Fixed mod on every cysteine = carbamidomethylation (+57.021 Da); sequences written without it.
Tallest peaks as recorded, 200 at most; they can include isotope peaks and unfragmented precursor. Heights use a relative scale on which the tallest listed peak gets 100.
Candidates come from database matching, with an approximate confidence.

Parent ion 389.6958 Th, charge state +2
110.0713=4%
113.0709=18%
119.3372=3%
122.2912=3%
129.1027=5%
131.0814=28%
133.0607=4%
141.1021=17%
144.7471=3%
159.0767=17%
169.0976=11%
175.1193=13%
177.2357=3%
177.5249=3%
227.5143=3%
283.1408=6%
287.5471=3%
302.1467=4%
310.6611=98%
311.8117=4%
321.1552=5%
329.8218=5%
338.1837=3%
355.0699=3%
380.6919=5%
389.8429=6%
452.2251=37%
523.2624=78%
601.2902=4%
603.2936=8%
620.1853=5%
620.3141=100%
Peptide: GTPANYR - secure, 99%
Modifications: none; Calculated mass: 777.3770 Da; Error: +0.1 ppm; Intensity explained: 85%; Cleavages seen: 5 of 6; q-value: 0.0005; Protein's organism: Saccharomyces cerevisiae; Precursor neutral mass: 777.377 Da; Residues whose order the peaks leave open: G1-T2
Identified fragments: 175.1193 y(1), 338.1837 y(2), 452.2251 y(3), 523.2624 y(4), 620.3141 y(5), 310.6611 y(5)^2, 159.0767 b(2), 321.1552 y(2)-NH3, 603.2936 y(5)-NH3, 302.1467 y(5)-NH3^2, 131.0814 a(2), 380.6919 precursor-H2O^2, 141.1021 internal PA-CO, 169.0976 internal PA, 283.1408 internal PAN

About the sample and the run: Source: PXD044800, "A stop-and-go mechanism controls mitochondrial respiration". Sample species: Saccharomyces cerevisiae. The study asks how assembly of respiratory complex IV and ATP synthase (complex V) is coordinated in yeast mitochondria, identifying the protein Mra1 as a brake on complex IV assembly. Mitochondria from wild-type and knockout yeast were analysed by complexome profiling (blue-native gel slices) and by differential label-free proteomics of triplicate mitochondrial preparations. Sample conditions: material: mitochondria. Proteolytic enzyme: trypsin. The experiment used Orbitrap Exploris 480 as its mass spectrometer.